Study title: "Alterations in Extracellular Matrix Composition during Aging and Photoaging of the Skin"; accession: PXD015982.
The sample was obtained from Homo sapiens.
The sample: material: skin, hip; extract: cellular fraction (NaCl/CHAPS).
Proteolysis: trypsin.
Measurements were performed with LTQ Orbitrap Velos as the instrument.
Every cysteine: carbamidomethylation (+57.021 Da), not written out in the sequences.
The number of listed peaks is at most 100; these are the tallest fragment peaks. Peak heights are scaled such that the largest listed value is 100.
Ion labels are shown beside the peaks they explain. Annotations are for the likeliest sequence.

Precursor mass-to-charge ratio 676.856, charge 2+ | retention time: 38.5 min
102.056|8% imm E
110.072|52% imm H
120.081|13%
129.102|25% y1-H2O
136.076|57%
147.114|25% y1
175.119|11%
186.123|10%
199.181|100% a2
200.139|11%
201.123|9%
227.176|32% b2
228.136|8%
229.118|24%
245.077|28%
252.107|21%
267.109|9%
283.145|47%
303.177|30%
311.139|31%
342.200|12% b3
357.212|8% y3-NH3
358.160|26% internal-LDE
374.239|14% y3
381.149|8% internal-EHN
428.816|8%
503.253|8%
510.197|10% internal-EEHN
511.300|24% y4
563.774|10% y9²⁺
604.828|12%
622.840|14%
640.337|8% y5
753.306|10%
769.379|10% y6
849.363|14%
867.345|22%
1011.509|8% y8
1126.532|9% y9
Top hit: ILDEIEEHNIK (0.99)
Modifications: none | Elemental formula: C59H97N15O21 | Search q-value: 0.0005 | Protein: Septin-2 (SEPTIN2, Q15019) | Protein's organism: Homo sapiens | Neutral mass: 1351.697 Da